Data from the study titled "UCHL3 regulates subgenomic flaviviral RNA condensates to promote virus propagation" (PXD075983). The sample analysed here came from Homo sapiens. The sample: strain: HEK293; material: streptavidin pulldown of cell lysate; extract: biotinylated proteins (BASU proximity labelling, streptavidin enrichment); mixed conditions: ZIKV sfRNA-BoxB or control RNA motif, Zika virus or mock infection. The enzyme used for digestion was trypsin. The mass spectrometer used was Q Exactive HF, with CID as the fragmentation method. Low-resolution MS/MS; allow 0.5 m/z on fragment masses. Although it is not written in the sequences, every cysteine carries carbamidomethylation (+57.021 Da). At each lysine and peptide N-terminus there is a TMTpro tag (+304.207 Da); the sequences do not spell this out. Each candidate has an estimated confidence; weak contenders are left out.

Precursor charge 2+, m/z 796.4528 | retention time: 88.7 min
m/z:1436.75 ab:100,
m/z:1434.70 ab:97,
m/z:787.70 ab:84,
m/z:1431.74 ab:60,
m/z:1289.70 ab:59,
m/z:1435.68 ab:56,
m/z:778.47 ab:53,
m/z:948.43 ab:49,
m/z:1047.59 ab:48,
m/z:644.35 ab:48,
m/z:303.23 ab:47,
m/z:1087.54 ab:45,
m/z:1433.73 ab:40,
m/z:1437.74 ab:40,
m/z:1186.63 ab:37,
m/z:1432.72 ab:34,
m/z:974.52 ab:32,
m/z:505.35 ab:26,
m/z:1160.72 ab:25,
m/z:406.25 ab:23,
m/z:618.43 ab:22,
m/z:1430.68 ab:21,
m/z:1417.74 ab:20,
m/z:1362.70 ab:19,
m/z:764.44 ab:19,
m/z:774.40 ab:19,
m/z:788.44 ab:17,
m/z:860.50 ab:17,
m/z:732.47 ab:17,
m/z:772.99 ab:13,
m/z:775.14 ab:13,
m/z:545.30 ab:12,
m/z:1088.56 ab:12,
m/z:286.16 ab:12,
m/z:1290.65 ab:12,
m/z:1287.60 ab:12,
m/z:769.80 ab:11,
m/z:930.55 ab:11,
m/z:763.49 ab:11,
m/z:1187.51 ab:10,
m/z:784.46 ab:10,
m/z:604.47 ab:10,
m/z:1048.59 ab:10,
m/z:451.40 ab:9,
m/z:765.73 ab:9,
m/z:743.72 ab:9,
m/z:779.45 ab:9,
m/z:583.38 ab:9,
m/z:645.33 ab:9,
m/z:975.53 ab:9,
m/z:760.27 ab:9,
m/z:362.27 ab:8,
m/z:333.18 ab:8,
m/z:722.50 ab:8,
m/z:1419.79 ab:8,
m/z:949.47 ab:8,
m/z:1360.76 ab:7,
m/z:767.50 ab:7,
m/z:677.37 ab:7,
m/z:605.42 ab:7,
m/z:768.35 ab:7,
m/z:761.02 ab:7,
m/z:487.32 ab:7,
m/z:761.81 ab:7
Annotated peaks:
parent-H2O²⁺: 787.70
b9: 1289.70
b6: 948.43
b7: 1047.59
y5: 644.35
y2: 303.23
y9: 1087.54
y10: 1186.63
y8: 974.52
b2: 505.35
b8: 1160.72
b1: 406.25
b3: 618.43
b10: 1417.74
y7: 860.50
b4: 732.47
y4: 545.30
y9+i: 1088.56
y2-NH3: 286.16
b9+i: 1290.65
b6-H2O: 930.55
y10+i: 1187.51
b7+i: 1048.59
y5+i: 645.33
y8+i: 975.53
b6+i: 949.47
b2-H2O: 487.32
Suggested sequence: TVLNSEVLEQR, probability 99%
Mass error: +0.5 ppm
Explained intensity: 47%
Bond coverage: 9 of 10
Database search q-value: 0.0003
Species: Homo sapiens
Neutral mass: 1590.891 Da
Stretches of unproven order: S5-E6